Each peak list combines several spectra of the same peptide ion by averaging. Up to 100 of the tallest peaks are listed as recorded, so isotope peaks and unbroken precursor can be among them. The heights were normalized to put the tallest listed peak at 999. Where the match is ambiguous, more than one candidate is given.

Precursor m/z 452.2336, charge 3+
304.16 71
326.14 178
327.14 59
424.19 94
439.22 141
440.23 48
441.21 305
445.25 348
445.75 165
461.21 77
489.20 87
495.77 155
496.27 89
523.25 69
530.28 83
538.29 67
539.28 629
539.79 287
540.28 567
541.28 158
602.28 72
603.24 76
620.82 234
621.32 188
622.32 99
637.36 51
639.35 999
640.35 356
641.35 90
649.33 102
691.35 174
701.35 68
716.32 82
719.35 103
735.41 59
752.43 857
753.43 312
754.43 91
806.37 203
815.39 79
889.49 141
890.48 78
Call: GGYSTHIVVHER
Confidence in the match: 0.99
Competing matches: none
Theoretical neutral mass: 1353.6789 Da
Share of listed intensity explained: 80%
Stretches of unproven order: E11-R12
Fragment ions: 304.16 = y2 | 441.21 = y3 | 639.35 = y5 | 752.43 = y6 | 889.49 = y7 | 445.25 = y7(2+) | 495.77 = y8(2+) | 539.28 = y9(2+) | 620.82 = y10(2+) | 649.33 = y11(2+) | 603.24 = b6 | 716.32 = b7 | 815.39 = b8 | 424.19 = y3-NH3 | 523.25 = y4-NH3 | 735.41 = y6-NH3 | 530.28 = y9-H2O(2+) | 326.14 = int. STH | 439.22 = int. STHI | 489.20 = int. YSTH | 327.14 = int. STH iso1 | 440.23 = int. STHI iso1 | 445.75 = y7(2+) iso1 | 496.27 = y8(2+) iso1 | 539.79 = y9(2+) iso1 | 621.32 = y10(2+) iso1 | 640.35 = y5 iso1 | 641.35 = y5 iso2 | 753.43 = y6 iso1 | 754.43 = y6 iso2 | 890.48 = y7 iso1

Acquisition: Origin (species): Zea mays. Fragmented using CID.